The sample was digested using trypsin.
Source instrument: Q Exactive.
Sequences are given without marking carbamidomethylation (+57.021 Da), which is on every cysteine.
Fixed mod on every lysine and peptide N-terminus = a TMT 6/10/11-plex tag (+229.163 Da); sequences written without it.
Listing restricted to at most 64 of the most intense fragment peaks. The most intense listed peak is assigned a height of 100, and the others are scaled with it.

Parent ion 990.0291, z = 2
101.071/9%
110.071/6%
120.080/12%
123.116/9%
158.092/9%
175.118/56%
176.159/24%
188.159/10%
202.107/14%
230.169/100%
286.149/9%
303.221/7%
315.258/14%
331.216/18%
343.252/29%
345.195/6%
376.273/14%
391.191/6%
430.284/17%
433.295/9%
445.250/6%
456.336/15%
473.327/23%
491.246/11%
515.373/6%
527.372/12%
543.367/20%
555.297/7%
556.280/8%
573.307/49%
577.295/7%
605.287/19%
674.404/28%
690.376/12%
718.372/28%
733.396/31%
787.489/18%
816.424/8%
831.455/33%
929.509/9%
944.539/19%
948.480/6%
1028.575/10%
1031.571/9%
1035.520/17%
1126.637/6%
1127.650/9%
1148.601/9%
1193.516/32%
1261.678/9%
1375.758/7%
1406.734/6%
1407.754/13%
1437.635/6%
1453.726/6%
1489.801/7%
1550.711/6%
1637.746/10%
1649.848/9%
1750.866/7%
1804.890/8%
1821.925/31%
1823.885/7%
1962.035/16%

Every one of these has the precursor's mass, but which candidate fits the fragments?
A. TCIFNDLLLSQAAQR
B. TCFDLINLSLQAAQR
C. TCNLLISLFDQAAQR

C fits best.

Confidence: 0.99
Explained peaks: 101.07 -> imm Q, 120.08 -> imm F, 158.09 -> y1-17, 175.12 -> y1, 230.17 -> cleaved tag, 286.15 -> y2-17, 303.22 -> a1, 331.22 -> b1, 445.25 -> y4, 491.25 -> b2, 556.28 -> y5-17, 573.31 -> y5, 577.30 -> a3, 605.29 -> b3, 690.38 -> a4, 718.37 -> b4, 831.46 -> b5, 944.54 -> b6, 948.48 -> y8, 1031.57 -> b7, 1035.52 -> y9, 1126.64 -> b8-18, 1148.60 -> y10, 1261.68 -> y11